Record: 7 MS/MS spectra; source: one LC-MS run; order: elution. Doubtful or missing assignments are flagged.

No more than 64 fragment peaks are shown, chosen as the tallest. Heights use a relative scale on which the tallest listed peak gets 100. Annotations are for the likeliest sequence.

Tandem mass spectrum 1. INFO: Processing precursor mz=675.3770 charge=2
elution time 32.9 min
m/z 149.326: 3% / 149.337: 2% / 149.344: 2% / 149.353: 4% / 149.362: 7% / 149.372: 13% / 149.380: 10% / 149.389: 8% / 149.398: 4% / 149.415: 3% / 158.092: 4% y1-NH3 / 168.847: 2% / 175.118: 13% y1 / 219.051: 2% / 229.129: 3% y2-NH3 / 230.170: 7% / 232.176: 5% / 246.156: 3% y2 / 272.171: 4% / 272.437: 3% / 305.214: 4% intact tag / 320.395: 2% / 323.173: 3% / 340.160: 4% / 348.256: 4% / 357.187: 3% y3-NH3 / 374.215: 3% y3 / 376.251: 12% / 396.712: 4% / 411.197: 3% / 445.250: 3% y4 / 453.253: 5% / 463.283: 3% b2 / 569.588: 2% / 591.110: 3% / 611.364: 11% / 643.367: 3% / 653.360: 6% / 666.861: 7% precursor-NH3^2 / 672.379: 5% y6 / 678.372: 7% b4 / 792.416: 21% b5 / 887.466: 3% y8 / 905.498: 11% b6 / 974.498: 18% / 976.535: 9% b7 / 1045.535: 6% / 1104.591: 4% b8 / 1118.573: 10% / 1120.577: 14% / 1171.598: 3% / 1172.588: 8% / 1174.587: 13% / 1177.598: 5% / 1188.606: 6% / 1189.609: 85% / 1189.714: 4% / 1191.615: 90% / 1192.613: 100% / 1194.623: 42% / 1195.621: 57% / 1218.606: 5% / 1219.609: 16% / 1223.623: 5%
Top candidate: [+304.2071]-SATNNIAQAR
Match probability: 55%
Not ruled out: [+304.2071]-ASTNNIAQAR [35%]
The order of two neighbouring residues is in doubt.
Measured neutral mass: 1348.739 Da

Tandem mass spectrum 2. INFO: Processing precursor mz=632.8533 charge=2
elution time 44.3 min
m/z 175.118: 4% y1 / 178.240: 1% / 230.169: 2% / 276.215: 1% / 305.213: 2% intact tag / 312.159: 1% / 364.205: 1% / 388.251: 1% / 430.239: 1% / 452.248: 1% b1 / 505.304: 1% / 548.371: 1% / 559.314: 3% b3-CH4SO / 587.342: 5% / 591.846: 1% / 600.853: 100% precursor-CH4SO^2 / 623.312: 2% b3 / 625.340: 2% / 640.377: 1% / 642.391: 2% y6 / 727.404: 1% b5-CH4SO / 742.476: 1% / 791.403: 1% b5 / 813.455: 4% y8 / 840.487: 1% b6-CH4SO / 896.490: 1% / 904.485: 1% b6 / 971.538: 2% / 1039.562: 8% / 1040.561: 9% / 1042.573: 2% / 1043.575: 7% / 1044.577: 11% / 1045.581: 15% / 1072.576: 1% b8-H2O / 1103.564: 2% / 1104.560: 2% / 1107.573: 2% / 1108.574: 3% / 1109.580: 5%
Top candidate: [+304.2071]-M[+15.9949]GNPALSVR
Match probability: 90%
Modifications: a TMTpro tag on the N-terminus and oxidation on M1; Measured neutral mass: 1263.692 Da

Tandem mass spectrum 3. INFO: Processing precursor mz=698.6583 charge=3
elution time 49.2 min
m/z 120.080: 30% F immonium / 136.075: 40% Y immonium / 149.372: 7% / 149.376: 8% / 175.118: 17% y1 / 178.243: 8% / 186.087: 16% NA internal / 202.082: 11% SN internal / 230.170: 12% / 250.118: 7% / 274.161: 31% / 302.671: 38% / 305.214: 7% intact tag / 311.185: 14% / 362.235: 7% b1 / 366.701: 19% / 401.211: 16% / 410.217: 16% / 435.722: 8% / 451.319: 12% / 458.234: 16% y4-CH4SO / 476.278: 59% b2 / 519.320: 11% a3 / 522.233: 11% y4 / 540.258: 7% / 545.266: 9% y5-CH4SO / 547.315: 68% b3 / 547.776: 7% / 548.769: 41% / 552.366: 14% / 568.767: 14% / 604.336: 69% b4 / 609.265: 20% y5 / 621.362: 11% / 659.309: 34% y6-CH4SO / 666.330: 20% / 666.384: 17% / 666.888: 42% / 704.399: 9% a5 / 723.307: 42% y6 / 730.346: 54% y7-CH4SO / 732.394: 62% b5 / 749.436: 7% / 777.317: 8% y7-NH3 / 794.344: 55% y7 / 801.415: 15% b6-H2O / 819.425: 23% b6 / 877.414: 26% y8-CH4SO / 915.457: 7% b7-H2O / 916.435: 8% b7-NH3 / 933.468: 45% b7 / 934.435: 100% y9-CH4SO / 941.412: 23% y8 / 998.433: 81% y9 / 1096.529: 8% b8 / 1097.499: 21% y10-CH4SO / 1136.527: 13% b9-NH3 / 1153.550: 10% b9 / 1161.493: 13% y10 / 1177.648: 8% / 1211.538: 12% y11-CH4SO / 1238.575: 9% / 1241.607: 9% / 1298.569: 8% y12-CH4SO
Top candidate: [+304.2071]-GNAGQSNYGFANSAM[+15.9949]ER
Match probability: 99%
Modifications: a TMTpro tag on the N-terminus and oxidation on M15; Measured neutral mass: 2092.953 Da

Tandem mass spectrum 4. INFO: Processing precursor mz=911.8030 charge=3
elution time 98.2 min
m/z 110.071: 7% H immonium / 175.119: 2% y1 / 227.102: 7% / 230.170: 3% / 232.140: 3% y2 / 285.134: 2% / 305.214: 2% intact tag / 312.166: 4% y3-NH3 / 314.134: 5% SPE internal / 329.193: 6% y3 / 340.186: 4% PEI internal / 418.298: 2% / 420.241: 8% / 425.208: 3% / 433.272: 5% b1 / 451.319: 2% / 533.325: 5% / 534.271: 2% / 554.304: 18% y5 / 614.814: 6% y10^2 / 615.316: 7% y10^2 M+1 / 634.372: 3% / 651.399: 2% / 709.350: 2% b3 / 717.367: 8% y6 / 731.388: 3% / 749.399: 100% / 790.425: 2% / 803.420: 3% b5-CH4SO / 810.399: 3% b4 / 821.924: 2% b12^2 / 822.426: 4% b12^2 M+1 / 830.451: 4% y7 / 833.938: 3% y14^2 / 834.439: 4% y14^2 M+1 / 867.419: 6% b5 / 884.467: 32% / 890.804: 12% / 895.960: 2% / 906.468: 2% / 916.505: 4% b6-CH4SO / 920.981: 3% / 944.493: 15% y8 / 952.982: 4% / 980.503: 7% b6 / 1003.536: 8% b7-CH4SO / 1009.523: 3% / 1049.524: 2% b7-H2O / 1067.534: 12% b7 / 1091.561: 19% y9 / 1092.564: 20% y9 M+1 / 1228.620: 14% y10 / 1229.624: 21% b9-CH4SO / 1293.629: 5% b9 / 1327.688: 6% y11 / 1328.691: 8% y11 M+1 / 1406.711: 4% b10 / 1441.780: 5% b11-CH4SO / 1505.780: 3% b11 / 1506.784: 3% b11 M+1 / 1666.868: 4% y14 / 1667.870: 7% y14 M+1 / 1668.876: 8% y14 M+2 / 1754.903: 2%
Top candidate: [+304.2071]-QM[+15.9949]ETGLSPEIVHFNLYPQPGR
Match probability: 99%
Modifications: a TMTpro tag on the N-terminus and oxidation on M2; Measured neutral mass: 2732.387 Da

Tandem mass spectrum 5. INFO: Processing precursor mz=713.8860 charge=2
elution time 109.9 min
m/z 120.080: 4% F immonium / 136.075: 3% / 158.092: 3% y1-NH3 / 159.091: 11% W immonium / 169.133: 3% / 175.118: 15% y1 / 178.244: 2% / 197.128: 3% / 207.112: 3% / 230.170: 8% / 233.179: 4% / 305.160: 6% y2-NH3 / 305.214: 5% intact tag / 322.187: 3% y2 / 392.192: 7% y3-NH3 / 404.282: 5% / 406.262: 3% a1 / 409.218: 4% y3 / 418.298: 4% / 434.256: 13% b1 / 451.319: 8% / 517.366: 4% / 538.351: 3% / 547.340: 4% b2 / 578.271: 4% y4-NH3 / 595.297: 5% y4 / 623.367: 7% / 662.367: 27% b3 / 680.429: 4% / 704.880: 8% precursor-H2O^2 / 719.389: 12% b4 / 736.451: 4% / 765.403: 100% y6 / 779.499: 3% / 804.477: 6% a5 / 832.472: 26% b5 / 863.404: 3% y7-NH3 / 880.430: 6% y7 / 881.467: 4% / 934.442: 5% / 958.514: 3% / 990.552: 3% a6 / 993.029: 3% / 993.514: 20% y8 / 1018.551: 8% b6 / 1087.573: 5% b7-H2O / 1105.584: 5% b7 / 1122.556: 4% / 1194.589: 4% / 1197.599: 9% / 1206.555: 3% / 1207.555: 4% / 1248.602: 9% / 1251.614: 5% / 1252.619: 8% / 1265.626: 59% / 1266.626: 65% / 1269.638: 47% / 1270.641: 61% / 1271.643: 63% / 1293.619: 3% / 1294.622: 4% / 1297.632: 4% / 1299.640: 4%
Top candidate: [+304.2071]-ELDGLWSFR
Match probability: 99%
Modifications: a TMTpro tag on the N-terminus; Measured neutral mass: 1425.757 Da

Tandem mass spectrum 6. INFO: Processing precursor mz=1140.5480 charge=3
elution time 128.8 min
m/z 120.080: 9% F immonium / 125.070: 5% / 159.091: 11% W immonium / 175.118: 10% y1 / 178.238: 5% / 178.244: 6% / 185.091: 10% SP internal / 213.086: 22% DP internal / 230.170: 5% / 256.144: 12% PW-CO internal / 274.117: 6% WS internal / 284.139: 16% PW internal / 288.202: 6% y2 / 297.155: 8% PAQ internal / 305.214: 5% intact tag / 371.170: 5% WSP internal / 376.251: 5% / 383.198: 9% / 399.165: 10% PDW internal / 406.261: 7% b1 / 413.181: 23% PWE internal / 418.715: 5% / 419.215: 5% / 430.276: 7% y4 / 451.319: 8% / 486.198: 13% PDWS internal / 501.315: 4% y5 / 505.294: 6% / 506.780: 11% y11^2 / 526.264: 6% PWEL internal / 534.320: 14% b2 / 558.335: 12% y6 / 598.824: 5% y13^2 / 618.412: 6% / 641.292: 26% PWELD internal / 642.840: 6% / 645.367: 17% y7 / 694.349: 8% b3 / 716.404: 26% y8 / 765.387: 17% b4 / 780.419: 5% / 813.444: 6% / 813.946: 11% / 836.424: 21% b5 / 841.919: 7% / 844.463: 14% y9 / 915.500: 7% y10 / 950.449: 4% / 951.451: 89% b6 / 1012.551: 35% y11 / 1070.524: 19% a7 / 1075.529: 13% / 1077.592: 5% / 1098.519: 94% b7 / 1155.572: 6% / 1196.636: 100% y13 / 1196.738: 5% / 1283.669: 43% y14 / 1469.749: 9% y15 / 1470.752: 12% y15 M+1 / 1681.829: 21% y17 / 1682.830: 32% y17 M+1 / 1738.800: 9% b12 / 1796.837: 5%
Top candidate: [+304.2071]-TQC[+57.0215]AADFPWELDPDWSPSPAQASGAAALR
Match probability: 99%
Modifications: a TMTpro tag on the N-terminus and carbamidomethylation on C3; Measured neutral mass: 3418.622 Da

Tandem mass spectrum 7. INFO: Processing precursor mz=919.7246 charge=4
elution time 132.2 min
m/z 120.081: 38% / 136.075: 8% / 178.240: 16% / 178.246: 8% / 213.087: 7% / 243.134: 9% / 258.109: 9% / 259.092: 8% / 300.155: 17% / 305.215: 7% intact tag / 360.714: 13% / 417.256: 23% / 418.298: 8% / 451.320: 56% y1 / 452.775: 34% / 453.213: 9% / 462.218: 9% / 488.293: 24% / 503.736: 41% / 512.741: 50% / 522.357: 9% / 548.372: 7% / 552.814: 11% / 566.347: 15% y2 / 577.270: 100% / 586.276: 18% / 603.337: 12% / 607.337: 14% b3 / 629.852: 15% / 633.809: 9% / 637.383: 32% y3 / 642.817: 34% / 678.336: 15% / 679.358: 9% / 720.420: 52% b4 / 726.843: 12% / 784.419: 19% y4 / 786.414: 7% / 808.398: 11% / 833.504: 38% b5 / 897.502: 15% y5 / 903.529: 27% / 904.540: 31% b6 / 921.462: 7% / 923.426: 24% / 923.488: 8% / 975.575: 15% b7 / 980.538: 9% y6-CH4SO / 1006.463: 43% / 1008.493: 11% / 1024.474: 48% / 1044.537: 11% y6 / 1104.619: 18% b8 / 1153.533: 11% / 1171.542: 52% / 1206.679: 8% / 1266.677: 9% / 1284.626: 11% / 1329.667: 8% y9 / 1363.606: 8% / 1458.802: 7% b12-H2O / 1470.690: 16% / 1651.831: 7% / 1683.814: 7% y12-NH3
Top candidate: [+304.2071]-STNLLAAETASLEEQLQGWGEVM[+15.9949]LM[+15.9949]ADK[+304.2071]
Match probability: 90%
Modifications: a TMTpro tag on the N-terminus, oxidation on M23, oxidation on M25 and a TMTpro tag on K28; Measured neutral mass: 3674.869 Da

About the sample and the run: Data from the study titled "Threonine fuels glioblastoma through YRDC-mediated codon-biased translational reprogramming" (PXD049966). The sample was taken from Homo sapiens. The study asks how threonine and the tRNA t6A-modifying enzyme YRDC support elevated translation in glioblastoma stem cells. Proteomes of patient-derived glioblastoma stem cells grown in control or threonine-altered medium were compared using multiplexed TMTpro labelling. The sample: strain: GSC456; material: glioblastoma stem cells; health: glioblastoma; fraction: 04. The digest was prepared with trypsin. Instrument: Orbitrap Fusion Lumos, HCD.